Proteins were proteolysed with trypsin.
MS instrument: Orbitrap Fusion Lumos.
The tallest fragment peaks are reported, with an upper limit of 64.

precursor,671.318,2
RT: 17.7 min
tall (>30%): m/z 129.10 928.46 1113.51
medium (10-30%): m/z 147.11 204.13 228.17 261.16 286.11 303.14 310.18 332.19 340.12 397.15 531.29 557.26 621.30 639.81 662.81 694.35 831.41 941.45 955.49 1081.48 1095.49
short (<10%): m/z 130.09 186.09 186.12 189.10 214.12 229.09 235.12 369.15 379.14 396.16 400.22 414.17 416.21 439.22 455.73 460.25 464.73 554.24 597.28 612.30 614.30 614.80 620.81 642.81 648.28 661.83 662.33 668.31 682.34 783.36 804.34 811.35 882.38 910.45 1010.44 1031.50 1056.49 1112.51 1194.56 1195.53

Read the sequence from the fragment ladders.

Neutral mass 1340.621 Da (precursor m/z 671.318, 2+).

y series from the C-terminal end, starting value H2O + H+ (19.018):
y1 147.11: +128.09 = K
y2 204.13: +57.02 = G
y3 261.16: +57.03 = G
y4 332.19: +71.03 = A
y5 460.25: +128.06 = Q
y6 531.29: +71.04 = A
y7 694.35: +163.06 = Y
y8 831.41: +137.06 = H
y9 928.46: +97.05 = P
End of the y ladder to MH+: 413.17 = a stretch that the mass alone does not identify

Stepping through the b ions from the N-terminus, beginning from a proton (1.007):
b 229.09: +228.08 = possibly M + P, or N + N
b 286.11: +57.02 = G
b 414.17: +128.06 = Q
b 648.28: +234.11 = possibly A + Y, or F + S, or H + P
b 811.35: +163.07 = Y
b 882.38: +71.03 = A
b 1010.44: +128.06 = Q
b 1081.48: +71.04 = A
b 1195.53: +114.05 = possibly N, or G + G
Difference between MH+ less water and the last b ion: 128.09 = K

Partial sequence: <gap 228.08>GQPHYAQAGGK.

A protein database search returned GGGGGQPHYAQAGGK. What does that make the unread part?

228.08 Da is GGGG, whose residues add up to 228.086.
Calculated mass 1340.622 Da; observed 1340.621 Da.

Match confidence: 0.99
Fragment matches: [(129.10, "y1-H2O+"), (928.46, "y9+"), (531.29, "y6+"), (694.35, "y7+"), (261.16, "y3+"), (147.11, "y1+"), (332.19, "y4+"), (204.13, "y2+"), (662.81, "prec-NH3++"), (397.15, "b6-NH3+"), (286.11, "b5+"), (831.41, "y8+"), (1081.48, "b12+"), (1010.44, "b11+"), (882.38, "b10+"), (130.09, "y1-NH3+"), (396.16, "b6-H2O+"), (464.73, "y9++"), (648.28, "b8+"), (229.09, "b4+"), (811.35, "b9+"), (597.28, "int(PHYAQ)"), (235.12, "int(PH)"), (186.12, "y2-H2O+"), (460.25, "y5+"), (668.31, "int(PHYAQA)"), (414.17, "b6+"), (1195.53, "b14+"), (416.21, "y8++"), (614.80, "y13++ isotope"), (783.36, "a9+"), (614.30, "y13++"), (186.09, "int(GQ)"), (642.81, "y14++")]
Probably mixed in: VKGNGTTKDEYK (2+), giving b2+ 228.17, y2+ 310.18, y3+ 439.22, y4+ 554.24, y5+ 682.34, y8+ 941.45, y10+ 1112.51